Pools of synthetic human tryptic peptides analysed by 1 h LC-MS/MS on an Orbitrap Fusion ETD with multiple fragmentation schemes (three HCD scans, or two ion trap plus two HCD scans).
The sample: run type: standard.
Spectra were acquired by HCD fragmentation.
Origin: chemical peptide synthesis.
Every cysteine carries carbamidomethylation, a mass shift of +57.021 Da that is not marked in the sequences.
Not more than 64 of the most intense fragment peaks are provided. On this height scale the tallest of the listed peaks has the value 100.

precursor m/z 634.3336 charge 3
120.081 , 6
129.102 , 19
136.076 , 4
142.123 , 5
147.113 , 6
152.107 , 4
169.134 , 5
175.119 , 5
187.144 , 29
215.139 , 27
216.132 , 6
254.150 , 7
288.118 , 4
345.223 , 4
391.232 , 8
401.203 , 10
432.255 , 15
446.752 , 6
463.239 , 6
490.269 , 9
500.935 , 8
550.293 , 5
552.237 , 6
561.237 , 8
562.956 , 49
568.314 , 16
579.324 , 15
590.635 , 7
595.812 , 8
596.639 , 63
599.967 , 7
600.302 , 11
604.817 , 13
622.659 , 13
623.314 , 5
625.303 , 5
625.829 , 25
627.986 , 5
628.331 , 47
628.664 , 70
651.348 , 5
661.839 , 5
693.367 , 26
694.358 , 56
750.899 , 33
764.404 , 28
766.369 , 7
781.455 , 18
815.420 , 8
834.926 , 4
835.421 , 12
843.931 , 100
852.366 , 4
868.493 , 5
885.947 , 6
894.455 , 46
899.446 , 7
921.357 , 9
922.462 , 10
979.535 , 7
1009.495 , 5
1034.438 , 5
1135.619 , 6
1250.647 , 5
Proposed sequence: LTGELHDGVSKANFSIGR
Confidence: near certain
Next best: n/a
Modifications: none
Mass error: -0.7 ppm
Intensity explained: 80%
Residues the ladder does not order: G8-V9, I16-G17
Assigned peaks:
y16^2+: 843.931
precursor-NH3^3+: 628.664
y17^3+: 596.639
y13^2+: 694.358
y16^3+: 562.956
precursor-H2O^3+: 628.331
y17^2+: 894.455
y14^2+: 750.899
a2: 187.144
y7: 764.404
b2: 215.139
y6: 693.367
y12^2+: 625.829
y11^2+: 568.314
y5: 579.324
y4: 432.255
b12^2+: 604.817
b4: 401.203
b9: 922.462
y9^2+: 490.269
y15^2+: 815.420
b12-H2O^2+: 595.812
b7: 766.369
b3-H2O: 254.150
y9: 979.535
immonium F: 120.081
y17-NH3^2+: 885.947
int(SK): 216.132
y8^2+: 446.752
y11: 1135.619
b6: 651.348
b10: 1009.495
y12: 1250.647
y1: 175.119
b13^2+: 661.839
y3: 345.223
y16-H2O^2+: 834.926
int(TGE): 288.118